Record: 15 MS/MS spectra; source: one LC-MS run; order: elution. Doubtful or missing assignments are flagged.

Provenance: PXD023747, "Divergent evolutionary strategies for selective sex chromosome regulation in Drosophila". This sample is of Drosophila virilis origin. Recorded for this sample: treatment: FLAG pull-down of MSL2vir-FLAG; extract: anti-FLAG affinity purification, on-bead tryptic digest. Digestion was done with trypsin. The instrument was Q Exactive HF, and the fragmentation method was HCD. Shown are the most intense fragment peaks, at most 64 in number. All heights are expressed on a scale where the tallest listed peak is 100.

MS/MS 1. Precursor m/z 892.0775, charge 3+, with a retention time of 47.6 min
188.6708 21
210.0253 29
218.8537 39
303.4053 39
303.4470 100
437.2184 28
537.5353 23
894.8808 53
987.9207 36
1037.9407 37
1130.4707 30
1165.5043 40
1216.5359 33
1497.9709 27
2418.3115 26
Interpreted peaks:
  894.8808 y18²⁺
  1165.5043 y24²⁺
  987.9207 y20²⁺
  437.2184 y8²⁺
Best hit: NKTANAVADGAGGDADWADGNANADRR as its M+1 isotope
Assignment confidence: possible

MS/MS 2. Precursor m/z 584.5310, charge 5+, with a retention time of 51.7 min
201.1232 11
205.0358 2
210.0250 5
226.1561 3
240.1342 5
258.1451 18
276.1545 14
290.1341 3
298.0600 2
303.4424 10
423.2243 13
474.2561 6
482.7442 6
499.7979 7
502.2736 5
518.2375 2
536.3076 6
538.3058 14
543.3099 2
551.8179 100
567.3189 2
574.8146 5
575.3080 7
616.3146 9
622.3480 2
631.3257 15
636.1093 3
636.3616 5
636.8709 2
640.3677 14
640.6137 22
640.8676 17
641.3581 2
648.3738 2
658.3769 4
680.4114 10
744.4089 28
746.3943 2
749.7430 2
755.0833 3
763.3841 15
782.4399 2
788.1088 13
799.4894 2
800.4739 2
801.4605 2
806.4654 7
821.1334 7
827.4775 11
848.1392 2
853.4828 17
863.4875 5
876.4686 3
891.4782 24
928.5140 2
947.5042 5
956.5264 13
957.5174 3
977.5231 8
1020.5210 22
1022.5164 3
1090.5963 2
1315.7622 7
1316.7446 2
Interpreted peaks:
  258.1451 VSA internal
  853.4828 y22³⁺
  763.3841 y6
  788.1088 y20³⁺
  201.1232 b2
  616.3146 y5
  977.5231 y8
  821.1334 y21³⁺
  806.4654 y14²⁺
  240.1342 VSA-H2O internal
  502.2736 y4
  658.3769 y11²⁺
  755.0833 y19³⁺
  876.4686 y7
  1090.5963 y9
  782.4399 b8
Best hit: TVSAPVVQTRHEPAKPKLTLFNAQQR as its M+2 isotope
Assignment confidence: confident
Chemical formula: C129H214N40O37 | Source protein: Uncharacterized protein (Dvir\GJ10887, B4M473)

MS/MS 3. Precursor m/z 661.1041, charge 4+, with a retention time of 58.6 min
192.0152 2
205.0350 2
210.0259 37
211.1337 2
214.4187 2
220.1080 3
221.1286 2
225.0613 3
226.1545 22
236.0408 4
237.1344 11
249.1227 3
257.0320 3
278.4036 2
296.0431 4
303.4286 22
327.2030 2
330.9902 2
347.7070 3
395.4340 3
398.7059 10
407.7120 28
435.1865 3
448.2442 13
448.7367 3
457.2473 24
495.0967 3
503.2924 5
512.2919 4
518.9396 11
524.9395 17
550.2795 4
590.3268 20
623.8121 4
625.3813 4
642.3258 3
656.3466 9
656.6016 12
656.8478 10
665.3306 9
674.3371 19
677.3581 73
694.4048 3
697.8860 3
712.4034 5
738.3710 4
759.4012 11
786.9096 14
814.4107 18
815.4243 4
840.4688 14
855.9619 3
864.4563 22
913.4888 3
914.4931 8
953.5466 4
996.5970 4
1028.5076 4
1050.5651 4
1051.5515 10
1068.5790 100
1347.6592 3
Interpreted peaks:
  1068.5790 b9
  677.3581 y7
  407.7120 y8²⁺
  457.2473 y9²⁺
  226.1545 PK internal
  864.4563 b15²⁺
  590.3268 y6
  674.3371 y13²⁺
  814.4107 y8
  524.9395 y15³⁺
  786.9096 y15²⁺
  840.4688 b7
  448.2442 y9-H2O²⁺
  656.6016 parent-NH3⁴⁺
  237.1344 VH internal
  398.7059 y8-H2O²⁺
  1051.5515 b9-NH3
  656.8478 parent-NH3⁴⁺ isotope
  665.3306 y13-H2O²⁺
  656.3466 parent-H2O⁴⁺
  914.4931 y9 isotope
  712.4034 b6
  503.2924 y5
  1028.5076 y10
  738.3710 y14²⁺
  623.8121 y12²⁺
  625.3813 b5
  512.2919 b4
  550.2795 y11²⁺
  953.5466 b8
  1050.5651 b9-H2O
  913.4888 y9
  694.4048 b6-H2O
  1347.6592 y13
  435.1865 TFAD internal
  249.1227 TF internal
  347.7070 b6-H2O²⁺
  697.8860 b12²⁺
  448.7367 y9-NH3²⁺
  327.2030 PKT internal
  221.1286 TF-CO internal
Best hit: QRLNLSQLDPKTFADVHSSGLASR as its M+1 isotope
Assignment confidence: confident
Chemical formula: C113H186N36O37 | Source protein: Uncharacterized protein (Dvir\GJ10887, B4M473)

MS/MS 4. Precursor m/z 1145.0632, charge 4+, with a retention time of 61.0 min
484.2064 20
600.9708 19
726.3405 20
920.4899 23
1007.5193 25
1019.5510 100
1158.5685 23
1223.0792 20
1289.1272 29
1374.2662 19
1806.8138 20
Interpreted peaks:
  1019.5510 b9
  1158.5685 y20²⁺
  920.4899 b8
  484.2064 PEEQ internal
  1223.0792 y21²⁺
Best hit: HAQLLLEDVPEEQLQQQMESSEPVVTSQTDTRM[+15.9949]NLRNHK as its M+2 isotope
Assignment confidence: possible
Lower-ranked matches: HAQLLLEDVPEEQLQQQM[+15.9949]ESSEPVVTSQTDTRMNLRNHK as its M+2 isotope, unlikely
Same sequence; the site is what is uncertain.

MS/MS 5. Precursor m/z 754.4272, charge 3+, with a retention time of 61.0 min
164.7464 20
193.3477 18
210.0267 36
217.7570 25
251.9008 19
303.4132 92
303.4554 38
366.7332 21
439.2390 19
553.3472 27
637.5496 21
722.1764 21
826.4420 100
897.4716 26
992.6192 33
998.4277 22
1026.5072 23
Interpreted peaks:
  826.4420 y8
  992.6192 b9
  553.3472 y5
  897.4716 y9
  1026.5072 y10
Best hit: KLLARPLEAIEEAGESPALPR as its M+1 isotope
Assignment confidence: probable
Chemical formula: C100H170N28O31 | Source protein: ELYS-like domain-containing protein (Dvir\GJ15958, B4MAQ3)

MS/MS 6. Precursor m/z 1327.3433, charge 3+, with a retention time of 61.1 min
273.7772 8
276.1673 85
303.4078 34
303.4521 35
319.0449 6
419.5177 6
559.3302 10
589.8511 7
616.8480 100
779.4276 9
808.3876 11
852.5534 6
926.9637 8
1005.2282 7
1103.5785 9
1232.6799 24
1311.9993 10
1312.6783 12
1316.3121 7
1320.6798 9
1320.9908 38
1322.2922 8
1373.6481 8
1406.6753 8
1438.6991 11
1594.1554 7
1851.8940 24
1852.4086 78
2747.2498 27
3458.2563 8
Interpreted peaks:
  616.8480 b10²⁺
  276.1673 y2
  1852.4086 b32²⁺ isotope
  1320.9908 parent-NH3³⁺
  1851.8940 b32²⁺
  1232.6799 b10
  808.3876 y7
  559.3302 b9²⁺
  779.4276 b13²⁺
  1320.6798 parent-H2O³⁺
  1103.5785 y10
  1373.6481 y24²⁺
  1406.6753 y13
Best hit: RRHAQLLLEDVPEEQLQQQMESSEPVVTSQTDTR as its M+2 isotope
Assignment confidence: possible

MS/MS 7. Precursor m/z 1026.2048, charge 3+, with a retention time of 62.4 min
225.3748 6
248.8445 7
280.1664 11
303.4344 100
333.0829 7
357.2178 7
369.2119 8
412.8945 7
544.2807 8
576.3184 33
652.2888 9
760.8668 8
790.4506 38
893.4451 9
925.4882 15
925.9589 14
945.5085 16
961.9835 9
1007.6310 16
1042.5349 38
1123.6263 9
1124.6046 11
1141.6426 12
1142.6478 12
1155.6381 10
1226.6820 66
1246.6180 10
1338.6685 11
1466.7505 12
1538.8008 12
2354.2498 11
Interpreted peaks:
  1226.6820 b12
  790.4506 y7
  576.3184 y5
  945.5085 b9
  1466.7505 y13
  1538.8008 b16
  1338.6685 y12
  1155.6381 b11
  760.8668 y14-NH3²⁺
  544.2807 PPSVY internal
Best hit: AKTTPPSVYPLAPGSAAQTNSM[+15.9949]VTLGC[+57.0215]LVK as its M+1 isotope
Assignment confidence: probable
Chemical formula: C134H223N35O43S2

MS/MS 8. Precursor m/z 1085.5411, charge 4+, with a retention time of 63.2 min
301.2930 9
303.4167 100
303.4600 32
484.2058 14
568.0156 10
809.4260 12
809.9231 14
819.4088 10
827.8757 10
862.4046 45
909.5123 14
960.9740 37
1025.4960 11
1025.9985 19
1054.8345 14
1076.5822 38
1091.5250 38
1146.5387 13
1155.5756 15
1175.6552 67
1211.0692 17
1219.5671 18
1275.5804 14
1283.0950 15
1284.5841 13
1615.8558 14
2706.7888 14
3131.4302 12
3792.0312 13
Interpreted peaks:
  1175.6552 b10
  1076.5822 b9
  960.9740 y17²⁺
  1025.9985 y18²⁺ isotope
  1283.0950 y22²⁺
  484.2058 PEEQ internal
  809.9231 y14²⁺ isotope
  1146.5387 y20-NH3²⁺
  809.4260 y14²⁺
  1025.4960 y18²⁺
Best hit: RHAQLLLEDVPEEQLQQQMESSEPVVTSQTDTRMNLR as its M+3 isotope
Assignment confidence: possible

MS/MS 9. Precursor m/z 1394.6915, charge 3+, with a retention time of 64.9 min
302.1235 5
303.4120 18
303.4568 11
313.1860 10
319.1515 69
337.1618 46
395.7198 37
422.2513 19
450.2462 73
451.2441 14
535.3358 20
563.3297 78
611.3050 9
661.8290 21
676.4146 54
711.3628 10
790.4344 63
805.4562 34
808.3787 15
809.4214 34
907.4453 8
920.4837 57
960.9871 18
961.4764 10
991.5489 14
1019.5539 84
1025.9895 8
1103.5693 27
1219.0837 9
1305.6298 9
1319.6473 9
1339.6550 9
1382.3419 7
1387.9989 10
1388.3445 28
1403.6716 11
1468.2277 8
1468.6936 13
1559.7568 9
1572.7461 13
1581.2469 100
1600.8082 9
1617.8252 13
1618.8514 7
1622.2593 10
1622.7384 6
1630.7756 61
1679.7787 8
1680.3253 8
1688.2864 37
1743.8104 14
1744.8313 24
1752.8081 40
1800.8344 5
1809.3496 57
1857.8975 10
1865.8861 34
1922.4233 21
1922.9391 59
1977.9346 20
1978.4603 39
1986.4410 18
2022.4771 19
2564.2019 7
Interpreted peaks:
  1581.2469 y27²⁺
  1019.5539 b9
  563.3297 b5
  450.2462 b4
  319.1515 b3-H2O
  790.4344 y6
  1630.7756 y28²⁺
  1922.9391 y33²⁺ isotope
  1809.3496 y31²⁺
  920.4837 b8
  676.4146 b6
  337.1618 b3
  1752.8081 y30²⁺
  395.7198 y6²⁺
  1688.2864 y29²⁺
  1865.8861 y32²⁺
  809.4214 y14²⁺
  805.4562 b7
  1388.3445 parent-NH3³⁺
  1922.4233 y33²⁺
  661.8290 y11²⁺
  1977.9346 y34-NH3²⁺
  535.3358 a5
  422.2513 a4
  1986.4410 y34²⁺
  960.9871 y17²⁺
  1743.8104 y30-H2O²⁺
  1617.8252 y14
  1572.7461 y27-NH3²⁺
  1403.6716 y24²⁺
  313.1860 AQL internal
  1387.9989 parent-H2O³⁺
  711.3628 y12²⁺
  1622.2593 y28-NH3²⁺
  1305.6298 y11-NH3
  611.3050 y10²⁺
  1339.6550 y23²⁺
  1600.8082 y14-NH3
  1219.0837 y21²⁺
  1679.7787 y29-NH3²⁺
  1800.8344 y31-NH3²⁺
Best hit: HAQLLLEDVPEEQLQQQMESSEPVVTSQTDTRMNLR as its M+2 isotope
Assignment confidence: probable
Chemical formula: C174H287N51O64S2

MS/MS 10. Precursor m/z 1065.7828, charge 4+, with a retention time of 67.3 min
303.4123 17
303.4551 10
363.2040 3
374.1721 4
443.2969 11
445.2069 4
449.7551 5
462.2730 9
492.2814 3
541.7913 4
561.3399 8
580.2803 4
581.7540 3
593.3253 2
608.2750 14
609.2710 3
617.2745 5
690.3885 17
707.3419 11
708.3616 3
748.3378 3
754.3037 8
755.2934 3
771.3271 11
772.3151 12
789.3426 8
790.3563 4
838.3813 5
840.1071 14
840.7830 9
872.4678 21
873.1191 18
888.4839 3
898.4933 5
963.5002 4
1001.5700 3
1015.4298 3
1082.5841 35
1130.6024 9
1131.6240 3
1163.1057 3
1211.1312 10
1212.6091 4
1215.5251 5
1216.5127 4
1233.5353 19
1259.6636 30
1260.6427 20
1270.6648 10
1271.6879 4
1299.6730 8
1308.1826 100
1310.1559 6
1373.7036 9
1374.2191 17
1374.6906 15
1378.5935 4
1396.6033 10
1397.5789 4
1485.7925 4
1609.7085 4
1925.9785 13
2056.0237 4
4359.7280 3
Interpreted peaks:
  1308.1826 y25²⁺
  1082.5841 y10
  1259.6636 y24²⁺
  872.4678 y25³⁺
  1233.5353 b12
  608.2750 PEFAY internal
  840.1071 y24³⁺
  1925.9785 y18
  772.3151 b8-NH3
  443.2969 y4
  771.3271 b8-H2O
  707.3419 PEFAYV internal
  1270.6648 y12
  1211.1312 y23²⁺
  1396.6033 b13
  462.2730 PPPAV internal
  789.3426 b8
  1299.6730 y25-NH3²⁺
  561.3399 PPPAVV internal
  449.7551 y8²⁺
  1215.5251 b12-H2O
  898.4933 y8
  963.5002 y18²⁺
  541.7913 y10²⁺
  445.2069 PEFA internal
  1378.5935 b13-H2O
  1216.5127 b12-NH3
  374.1721 PEF internal
  1015.4298 b10
  363.2040 PPPA internal
Best hit: SNDGNTSIPEFAYVM[+15.9949]PPPAVVEPTLESQSTPSPTEQPAKK as its M+3 isotope
Assignment confidence: probable
Chemical formula: C186H290N46O66S

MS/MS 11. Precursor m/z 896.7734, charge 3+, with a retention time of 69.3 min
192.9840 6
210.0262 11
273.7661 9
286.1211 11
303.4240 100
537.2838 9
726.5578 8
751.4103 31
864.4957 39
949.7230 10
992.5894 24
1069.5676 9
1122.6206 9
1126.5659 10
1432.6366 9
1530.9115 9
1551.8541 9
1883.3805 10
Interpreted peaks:
  864.4957 y7
  751.4103 y6
  992.5894 y8
  286.1211 b3-H2O
  1126.5659 y20²⁺
  537.2838 y4
Best hit: MTAMDNASKNAGEMIEKLTLTFNR as its M+2 isotope
Assignment confidence: possible

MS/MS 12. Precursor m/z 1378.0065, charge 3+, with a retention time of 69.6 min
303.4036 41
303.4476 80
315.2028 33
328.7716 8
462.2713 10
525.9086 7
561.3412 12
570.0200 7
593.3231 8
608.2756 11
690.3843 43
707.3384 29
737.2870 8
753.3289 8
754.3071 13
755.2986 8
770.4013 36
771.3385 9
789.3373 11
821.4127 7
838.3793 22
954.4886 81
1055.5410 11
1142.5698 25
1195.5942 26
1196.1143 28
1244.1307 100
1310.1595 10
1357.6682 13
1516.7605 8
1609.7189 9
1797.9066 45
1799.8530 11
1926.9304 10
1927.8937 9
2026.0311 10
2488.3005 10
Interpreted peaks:
  1244.1307 y24²⁺
  954.4886 y9
  1797.9066 y17
  770.4013 y7
  315.2028 y3
  707.3384 PEFAYV internal
  1195.5942 y23²⁺
  1142.5698 y11
  1357.6682 y13
  561.3412 PPPAVV internal
  789.3373 b8
  608.2756 PEFAY internal
  1055.5410 y10
  462.2713 PPPAV internal
  1926.9304 y18
  2026.0311 y19
  771.3385 b8-H2O
Best hit: SNDGNTSIPEFAYVM[+15.9949]PPPAVVEPTLESQSTPSPTEQPAK as its M+3 isotope
Assignment confidence: probable
Chemical formula: C180H278N44O65S

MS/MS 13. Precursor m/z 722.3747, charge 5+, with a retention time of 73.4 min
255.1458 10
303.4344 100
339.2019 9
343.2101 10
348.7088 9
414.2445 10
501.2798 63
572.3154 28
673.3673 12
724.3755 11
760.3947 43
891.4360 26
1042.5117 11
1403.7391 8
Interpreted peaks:
  501.2798 y5
  760.3947 y8
  572.3154 y6
  891.4360 y9
  673.3673 y7
  414.2445 y4
  255.1458 y2-NH3
  343.2101 y3
Best hit: ALLGQANTDLQHIAQHLLDKEYEIMSTASAAPR as its M+2 isotope
Assignment confidence: possible

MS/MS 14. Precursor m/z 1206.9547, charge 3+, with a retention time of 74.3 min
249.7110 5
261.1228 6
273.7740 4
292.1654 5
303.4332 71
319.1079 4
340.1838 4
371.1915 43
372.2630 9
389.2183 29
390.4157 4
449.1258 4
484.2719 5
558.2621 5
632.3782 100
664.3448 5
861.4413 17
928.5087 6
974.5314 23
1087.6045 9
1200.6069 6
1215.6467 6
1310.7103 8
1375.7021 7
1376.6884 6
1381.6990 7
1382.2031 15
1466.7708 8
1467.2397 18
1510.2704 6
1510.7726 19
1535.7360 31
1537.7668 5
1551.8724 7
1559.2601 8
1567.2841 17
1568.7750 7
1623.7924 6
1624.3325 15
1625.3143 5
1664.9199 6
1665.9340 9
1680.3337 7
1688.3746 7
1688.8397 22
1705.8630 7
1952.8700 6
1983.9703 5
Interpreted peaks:
  632.3782 y5
  371.1915 b3
  1535.7360 y12
  389.2183 PYK internal
  974.5314 y8
  1688.8397 y14-NH3
  1510.7726 y26²⁺ isotope
  1567.2841 y27²⁺
  861.4413 y7
  1382.2031 y23²⁺ isotope
  1087.6045 y9
  1665.9340 b15 isotope
  372.2630 y3
  1466.7708 y25²⁺
  1310.7103 b12
  1705.8630 y14
  1688.3746 y29²⁺
  1381.6990 y23²⁺
  1551.8724 b14
  1375.7021 y11
  1510.2704 y26²⁺
  1664.9199 b15
  1952.8700 y16
  261.1228 PY internal
  1200.6069 parent-NH3³⁺
  292.1654 YK internal
  484.2719 b4
  319.1079 SC[+57.0215]A internal
  449.1258 C[+57.0215]C[+57.0215]Q internal
Best hit: IQELNSGIGELRQLLSC[+57.0215]AVC[+57.0215]C[+57.0215]QLLNDPYKPK as its M+2 isotope
Assignment confidence: probable
Chemical formula: C155H258N44O49S3

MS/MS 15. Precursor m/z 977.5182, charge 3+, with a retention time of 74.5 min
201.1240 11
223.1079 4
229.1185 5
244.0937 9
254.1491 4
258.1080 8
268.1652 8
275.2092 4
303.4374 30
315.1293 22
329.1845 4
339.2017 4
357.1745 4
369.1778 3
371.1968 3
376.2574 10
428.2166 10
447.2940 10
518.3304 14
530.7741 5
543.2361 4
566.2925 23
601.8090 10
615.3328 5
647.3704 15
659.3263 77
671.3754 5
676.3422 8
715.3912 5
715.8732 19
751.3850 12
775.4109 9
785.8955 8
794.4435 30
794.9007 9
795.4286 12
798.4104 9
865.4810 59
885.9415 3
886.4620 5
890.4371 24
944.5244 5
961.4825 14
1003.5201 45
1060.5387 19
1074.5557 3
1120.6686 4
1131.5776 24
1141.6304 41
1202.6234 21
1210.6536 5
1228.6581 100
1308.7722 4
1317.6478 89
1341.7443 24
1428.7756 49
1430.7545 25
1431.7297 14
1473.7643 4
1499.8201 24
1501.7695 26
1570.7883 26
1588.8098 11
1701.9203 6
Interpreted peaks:
  1228.6581 y11
  1317.6478 b13
  659.3263 b13²⁺
  865.4810 y8
  1428.7756 y13
  1003.5201 b9
  1141.6304 y10
  794.4435 y7
  1570.7883 b16-H2O
  1501.7695 b15
  1430.7545 b14
  890.4371 b8
  1131.5776 b11
  1499.8201 y14
  1341.7443 y12
  566.2925 b11²⁺
  315.1293 GAAD internal
  1202.6234 b12
  1060.5387 b10
  715.8732 b14²⁺
  647.3704 y6
  518.3304 y5
  751.3850 b15²⁺
  201.1240 SI internal
  1588.8098 b16
  376.2574 y3
  601.8090 b12²⁺
  447.2940 y4
  775.4109 b7
  244.0937 b3
  794.9007 b16²⁺
  676.3422 b6
  785.8955 b16-H2O²⁺
  258.1080 AAD internal
  229.1185 DL internal
  530.7741 b10²⁺
  886.4620 b18-NH3²⁺
  1210.6536 y11-H2O
  671.3754 y12²⁺
  329.1845 a4
  1473.7643 a15
  275.2092 y2
  357.1745 b4
  885.9415 b18-H2O²⁺
Best hit: AGDLYRVDIGAADLASISYLAFEAATKK as its M+1 isotope
Assignment confidence: confident
Chemical formula: C132H209N33O42 | Source protein: Exosome complex component RRP40 (Dvir\GJ22758, B4LVK2)